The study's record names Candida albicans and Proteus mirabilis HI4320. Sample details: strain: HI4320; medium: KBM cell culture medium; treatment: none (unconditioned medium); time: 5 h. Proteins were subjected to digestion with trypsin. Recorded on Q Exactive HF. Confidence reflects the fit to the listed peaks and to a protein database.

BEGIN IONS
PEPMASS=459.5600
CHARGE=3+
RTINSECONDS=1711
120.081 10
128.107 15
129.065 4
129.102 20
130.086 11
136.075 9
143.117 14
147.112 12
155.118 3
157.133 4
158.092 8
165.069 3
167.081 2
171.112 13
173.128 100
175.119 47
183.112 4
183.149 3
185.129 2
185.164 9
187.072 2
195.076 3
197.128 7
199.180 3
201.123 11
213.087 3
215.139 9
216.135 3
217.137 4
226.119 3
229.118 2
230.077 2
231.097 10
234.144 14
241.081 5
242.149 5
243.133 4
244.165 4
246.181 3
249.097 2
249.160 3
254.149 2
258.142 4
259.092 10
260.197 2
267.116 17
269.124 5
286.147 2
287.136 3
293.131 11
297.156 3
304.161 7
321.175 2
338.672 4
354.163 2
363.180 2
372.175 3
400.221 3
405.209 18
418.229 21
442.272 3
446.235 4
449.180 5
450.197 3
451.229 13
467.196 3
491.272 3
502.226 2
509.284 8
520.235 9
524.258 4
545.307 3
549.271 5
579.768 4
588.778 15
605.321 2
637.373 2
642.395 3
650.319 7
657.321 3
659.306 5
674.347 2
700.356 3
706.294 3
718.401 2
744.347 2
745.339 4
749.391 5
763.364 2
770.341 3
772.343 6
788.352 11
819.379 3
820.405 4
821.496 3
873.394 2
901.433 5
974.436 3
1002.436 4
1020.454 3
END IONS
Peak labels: 175.119: y1; 304.161: y2; 405.209: y3; 520.235: y4; 338.672: y5^2; 524.258: y8^2; 588.778: y9^2; 201.123: b2; 158.092: y1-NH3; 286.147: y2-H2O; 287.136: y2-NH3; 502.226: y4-H2O; 659.306: y5-NH3; 788.352: y6-NH3; 901.433: y7-NH3; 579.768: y9-H2O^2; 183.112: b2-H2O; 173.128: a2; 354.163: int(IEE-H2O); 372.175: int(IEE)
Possible identities:
* SIEEIERDTER, firm, 99%
PTMs: none | Chemical formula: C55H93N17O24 | Theoretical neutral mass: 1375.6579 Da | Mass error: +0.2 ppm | Bonds covered: 7 of 10 | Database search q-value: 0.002 | Source protein: ATP-dependent Clp protease proteolytic subunit (clpP, B4EU53) | Protein's organism: Proteus mirabilis | Neutral mass: 1375.658 Da
Likely interfering peptide: VAVTMPSSK (2+), giving 147.112: y1; 171.112: b2; 234.144: y2; 321.175: y3; 418.229: y4; 549.271: y5; 650.319: y6; 749.391: y7